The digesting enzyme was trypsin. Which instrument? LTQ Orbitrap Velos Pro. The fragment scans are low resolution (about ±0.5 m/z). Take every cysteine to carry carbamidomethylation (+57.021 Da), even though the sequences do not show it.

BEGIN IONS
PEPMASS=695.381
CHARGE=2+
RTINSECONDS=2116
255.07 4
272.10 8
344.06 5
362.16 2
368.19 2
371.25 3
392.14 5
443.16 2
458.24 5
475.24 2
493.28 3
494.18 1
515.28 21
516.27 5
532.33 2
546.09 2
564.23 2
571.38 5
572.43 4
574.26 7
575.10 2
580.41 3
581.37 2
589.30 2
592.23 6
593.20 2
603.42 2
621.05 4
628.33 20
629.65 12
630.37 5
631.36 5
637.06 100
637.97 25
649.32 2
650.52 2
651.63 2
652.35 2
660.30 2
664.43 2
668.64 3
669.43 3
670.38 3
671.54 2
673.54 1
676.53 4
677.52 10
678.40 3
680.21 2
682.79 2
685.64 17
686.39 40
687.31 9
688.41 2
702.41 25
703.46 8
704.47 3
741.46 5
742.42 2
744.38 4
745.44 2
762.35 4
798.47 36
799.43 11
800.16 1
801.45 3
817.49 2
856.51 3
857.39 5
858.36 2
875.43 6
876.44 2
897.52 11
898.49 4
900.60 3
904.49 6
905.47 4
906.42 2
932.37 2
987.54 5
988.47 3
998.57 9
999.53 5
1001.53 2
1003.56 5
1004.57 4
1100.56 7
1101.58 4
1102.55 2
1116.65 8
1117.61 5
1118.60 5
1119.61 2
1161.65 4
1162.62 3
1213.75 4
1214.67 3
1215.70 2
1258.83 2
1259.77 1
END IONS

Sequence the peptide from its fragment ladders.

With m/z 695.381 and charge 2+, the precursor has a neutral mass of 1388.747 Da.

From a start of water plus a proton (19.018), the y ions read from the C-terminal end:
y2 272.10: +253.08 = possibly P + R (order not shown)
y3 371.25: +99.15 = V
y4 458.24: +86.99 = S
y5 515.28: +57.04 = G
y6 628.33: +113.05 = L/I
y7 741.46: +113.13 = L/I
y8 798.47: +57.01 = G
y9 897.52: +99.05 = V
y10 998.57: +101.05 = T
y11 1161.65: +163.08 = Y
From the end of the y ladder to the whole peptide (MH+): 228.10 = possibly D + L/I, or E + V, or M + P, or N + N (order not shown)

In the b series, reading runs from the N-terminus and begins at a proton (1.007):
b ion 392.14: +391.13 = a gap, left open
b ion 493.28: +101.14 = T
b ion 592.23: +98.95 = V
b ion 649.32: +57.09 = G
b ion 762.35: +113.03 = L/I
b ion 875.43: +113.08 = L/I
b ion 1118.60: +243.17 = possibly D + K/Q, or E + N, or G + W, or R + S (order not shown)
Subtracting water and the last b ion from MH+: 253.14 = possibly P + R (order not shown)

Result: (228.10 Da)YTVGLLGSV(253.08 Da), incomplete where a mass is shown. Mass does not tell L from I, so L stands for either.

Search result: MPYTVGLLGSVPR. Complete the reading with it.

MP weighs 228.093, for the gap of 228.10.
PR weighs 253.154, for the gap of 253.08.
Whole peptide: calculated 1388.749 Da, measured 1388.747.

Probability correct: 99%
Labelled peaks: 255.07 y2-NH3; 272.10 y2; 371.25 y3; 392.14 b3; 458.24 y4; 475.24 b4-H2O; 493.28 b4; 494.18 b4 iso1; 515.28 y5; 516.27 y5 iso1; 574.26 b5-H2O; 575.10 b5-H2O iso1; 592.23 b5; 593.20 b5 iso1; 628.33 y6; 629.65 y12²⁺; 649.32 b6; 686.39 parent-H2O²⁺; 741.46 y7; 742.42 y7 iso1; 744.38 b7-H2O; 745.44 b7-H2O iso1; 762.35 b7; 798.47 y8; 799.43 y8 iso1; 857.39 b8-H2O; 858.36 b8-H2O iso1; 875.43 b8; 876.44 b8 iso1; 897.52 y9; 898.49 y9 iso1; 904.49 a9; 998.57 y10; 999.53 y10 iso1; 1100.56 b11-H2O; 1101.58 b11-H2O iso1; 1118.60 b11; 1119.61 b11 iso1; 1161.65 y11; 1162.62 y11 iso1